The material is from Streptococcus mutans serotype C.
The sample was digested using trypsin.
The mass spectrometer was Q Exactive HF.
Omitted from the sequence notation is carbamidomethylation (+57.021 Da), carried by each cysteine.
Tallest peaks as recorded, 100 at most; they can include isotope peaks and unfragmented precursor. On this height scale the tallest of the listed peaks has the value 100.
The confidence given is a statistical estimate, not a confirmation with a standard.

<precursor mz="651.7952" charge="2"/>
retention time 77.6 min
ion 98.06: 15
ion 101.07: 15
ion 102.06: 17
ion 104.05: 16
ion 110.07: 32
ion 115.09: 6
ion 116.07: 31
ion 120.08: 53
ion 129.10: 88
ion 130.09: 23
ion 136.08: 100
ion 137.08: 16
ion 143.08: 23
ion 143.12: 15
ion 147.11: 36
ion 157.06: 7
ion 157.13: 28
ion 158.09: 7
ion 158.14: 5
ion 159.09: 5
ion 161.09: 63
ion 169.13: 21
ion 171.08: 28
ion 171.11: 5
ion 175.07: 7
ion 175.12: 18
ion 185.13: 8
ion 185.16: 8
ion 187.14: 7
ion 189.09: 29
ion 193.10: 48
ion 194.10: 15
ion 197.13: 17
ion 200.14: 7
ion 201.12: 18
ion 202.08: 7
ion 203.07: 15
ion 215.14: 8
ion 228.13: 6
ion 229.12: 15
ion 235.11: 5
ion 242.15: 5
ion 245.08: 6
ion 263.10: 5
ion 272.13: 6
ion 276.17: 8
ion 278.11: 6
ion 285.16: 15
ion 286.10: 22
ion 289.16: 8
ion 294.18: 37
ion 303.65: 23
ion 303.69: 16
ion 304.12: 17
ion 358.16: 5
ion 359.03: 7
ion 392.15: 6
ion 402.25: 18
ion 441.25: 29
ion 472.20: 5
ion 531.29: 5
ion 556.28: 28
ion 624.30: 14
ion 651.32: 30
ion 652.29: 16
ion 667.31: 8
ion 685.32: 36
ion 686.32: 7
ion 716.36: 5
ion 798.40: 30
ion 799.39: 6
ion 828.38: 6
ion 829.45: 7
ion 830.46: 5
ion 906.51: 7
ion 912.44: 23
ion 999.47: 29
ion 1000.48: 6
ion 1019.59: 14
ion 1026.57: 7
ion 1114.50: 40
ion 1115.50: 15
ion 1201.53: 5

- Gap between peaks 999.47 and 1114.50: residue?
  The gap is 115.03, which matches aspartate (D), residue mass 115.03.

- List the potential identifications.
  TSDSNLEDFFK - 0.99

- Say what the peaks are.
  102.06 = E immonium | 120.08 = F immonium | 129.10 = y1-H2O+ | 130.09 = y1-NH3+ | 147.11 = y1+ | 161.09 = a2+ | 171.08 = b2-H2O+ | 189.09 = b2+ | 276.17 = y2-H2O+ | 286.10 = b3-H2O+ | 294.18 = y2+ | 304.12 = b3+ | 358.16 = internal LED | 392.15 = internal EDF | 441.25 = y3+ | 472.20 = internal NLED | 556.28 = y4+ | 667.31 = y5-H2O+ | 685.32 = y5+ | 798.40 = y6+ | 912.44 = y7+ | 999.47 = y8+ | 1000.48 = y8+ 13C | 1114.50 = y9+ | 1115.50 = y9+ 13C | 1201.53 = y10+
Further peaks fit a co-eluting peptide: GYGIMNHTFDKYM(ox)PVINAEIGGR, 4+, precursor 650.56. Ions: 175.12 = y1+ | 278.11 = b3+ | 289.16 = y3+ | 402.25 = y4+ | 531.29 = y5+ | 829.45 = y8+